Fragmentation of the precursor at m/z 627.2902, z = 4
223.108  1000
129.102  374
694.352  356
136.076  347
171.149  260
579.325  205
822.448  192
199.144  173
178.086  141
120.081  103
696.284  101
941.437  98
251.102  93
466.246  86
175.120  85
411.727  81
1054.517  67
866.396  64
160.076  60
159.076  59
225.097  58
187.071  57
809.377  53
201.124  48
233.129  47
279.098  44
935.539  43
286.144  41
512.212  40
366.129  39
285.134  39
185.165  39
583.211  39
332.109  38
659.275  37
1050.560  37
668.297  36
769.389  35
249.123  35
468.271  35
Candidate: SYDATSHFETTTDDIKDIYQR
ID confidence: very high
Formula: C108H160N28O41
Precursor mass error: +0.8 ppm
Backbone bonds with an ion: 10 of 20
From protein: Rab GDP dissociation inhibitor (AA0117_g1274, A0A177DZI0)
Location: 425-445
Precursor neutral mass: 2505.132 Da
Peak labels:
223.108  1000 [a2]
129.102  374 [n/a]
694.352  356 [y5]
136.076  347 [Y immonium]
171.149  260 [n/a]
579.325  205 [y4]
822.448  192 [y6]
199.144  173 [n/a]
178.086  141 [n/a]
120.081  103 [F immonium]
696.284  101 [n/a]
941.437  98 [y15^2]
251.102  93 [b2]
466.246  86 [y3]
175.120  85 [y1]
411.727  81 [y6^2]
1054.517  67 [n/a]
866.396  64 [n/a]
160.076  60 [n/a]
159.076  59 [int(DA-CO)]
225.097  58 [int(SH)]
187.071  57 [int(DA)]
809.377  53 [n/a]
201.124  48 [n/a]
233.129  47 [n/a]
279.098  44 [int(YD)]
935.539  43 [y7]
286.144  41 [n/a]
512.212  40 [n/a]
366.129  39 [b3]
285.134  39 [int(HF)]
185.165  39 [n/a]
583.211  39 [n/a]
332.109  38 [int(TDD)]
659.275  37 [n/a]
1050.560  37 [y8]
668.297  36 [n/a]
769.389  35 [n/a]
249.123  35 [n/a]
468.271  35 [y7^2]

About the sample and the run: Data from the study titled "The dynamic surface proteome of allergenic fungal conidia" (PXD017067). The sample: organism: Alternaria alternata; material: resting conidia. Digestion: trypsin. The instrument was Q Exactive.